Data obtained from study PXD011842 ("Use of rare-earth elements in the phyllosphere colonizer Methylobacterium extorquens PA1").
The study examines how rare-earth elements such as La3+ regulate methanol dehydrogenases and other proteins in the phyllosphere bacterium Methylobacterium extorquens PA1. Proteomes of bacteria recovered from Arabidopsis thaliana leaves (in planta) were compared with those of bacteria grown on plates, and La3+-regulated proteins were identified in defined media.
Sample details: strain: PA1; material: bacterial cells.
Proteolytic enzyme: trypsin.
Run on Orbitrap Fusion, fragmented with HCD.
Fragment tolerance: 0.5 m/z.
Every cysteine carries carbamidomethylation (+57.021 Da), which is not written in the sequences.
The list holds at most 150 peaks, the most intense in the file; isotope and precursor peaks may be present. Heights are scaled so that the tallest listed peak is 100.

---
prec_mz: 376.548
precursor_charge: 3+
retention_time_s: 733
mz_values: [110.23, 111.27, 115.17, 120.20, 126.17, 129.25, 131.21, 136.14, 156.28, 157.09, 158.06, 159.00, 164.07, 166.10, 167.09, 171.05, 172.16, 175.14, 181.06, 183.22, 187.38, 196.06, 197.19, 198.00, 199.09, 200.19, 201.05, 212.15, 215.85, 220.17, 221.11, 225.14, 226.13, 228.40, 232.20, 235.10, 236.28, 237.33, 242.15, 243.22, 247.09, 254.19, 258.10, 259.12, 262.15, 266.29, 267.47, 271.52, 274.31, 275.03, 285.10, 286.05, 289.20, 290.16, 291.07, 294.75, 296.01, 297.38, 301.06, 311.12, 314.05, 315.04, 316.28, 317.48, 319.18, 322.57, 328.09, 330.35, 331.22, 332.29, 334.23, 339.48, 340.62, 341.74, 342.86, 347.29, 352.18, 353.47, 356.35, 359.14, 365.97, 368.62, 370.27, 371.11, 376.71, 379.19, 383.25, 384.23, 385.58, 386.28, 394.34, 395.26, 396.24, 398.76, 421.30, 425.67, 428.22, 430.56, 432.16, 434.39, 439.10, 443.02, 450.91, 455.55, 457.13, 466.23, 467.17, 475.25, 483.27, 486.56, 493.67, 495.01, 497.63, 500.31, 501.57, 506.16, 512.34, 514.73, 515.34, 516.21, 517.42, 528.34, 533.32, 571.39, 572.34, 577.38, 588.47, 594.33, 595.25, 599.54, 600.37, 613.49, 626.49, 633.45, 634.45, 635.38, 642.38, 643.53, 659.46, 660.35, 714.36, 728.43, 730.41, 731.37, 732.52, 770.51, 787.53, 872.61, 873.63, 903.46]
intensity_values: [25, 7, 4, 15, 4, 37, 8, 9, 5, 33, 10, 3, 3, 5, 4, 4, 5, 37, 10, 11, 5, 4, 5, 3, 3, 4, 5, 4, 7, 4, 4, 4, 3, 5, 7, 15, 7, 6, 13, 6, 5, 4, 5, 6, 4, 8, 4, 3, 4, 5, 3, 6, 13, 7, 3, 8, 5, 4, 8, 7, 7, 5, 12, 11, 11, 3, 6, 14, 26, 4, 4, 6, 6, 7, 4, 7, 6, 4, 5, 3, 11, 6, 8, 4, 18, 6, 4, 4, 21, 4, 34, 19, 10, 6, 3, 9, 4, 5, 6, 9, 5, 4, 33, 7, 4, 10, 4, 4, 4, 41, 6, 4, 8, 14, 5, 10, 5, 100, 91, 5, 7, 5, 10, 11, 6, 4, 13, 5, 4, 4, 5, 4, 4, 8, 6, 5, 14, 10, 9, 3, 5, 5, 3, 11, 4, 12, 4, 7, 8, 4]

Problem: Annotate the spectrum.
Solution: y1 at 175.14, y2 at 331.22, y5 at 588.47, y5 2+ at 294.75, y6 at 659.46, y6 2+ at 330.35, y7 2+ at 394.34, y8 2+ at 450.91, y8 3+ at 301.06, y9 2+ at 486.56, y10 2+ at 514.73, b2 at 157.09, b5 2+ at 235.10, y4-NH3 at 500.31, a2 at 129.25, y6 isotope at 660.35

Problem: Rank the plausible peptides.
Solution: VGAIQAAGERR [99%]

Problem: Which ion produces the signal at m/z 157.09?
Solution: m/z 157.09 is b2: the first 2 residues (VG), charge 1+.

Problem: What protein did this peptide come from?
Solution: Pseudouridine synthase (KEC54_21785, A0AAX3WC06), residues 379 to 389.

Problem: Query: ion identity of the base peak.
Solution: The signal at m/z 514.73 is annotated y10 2+: the last 10 residues (GAIQAAGERR), charge 2+.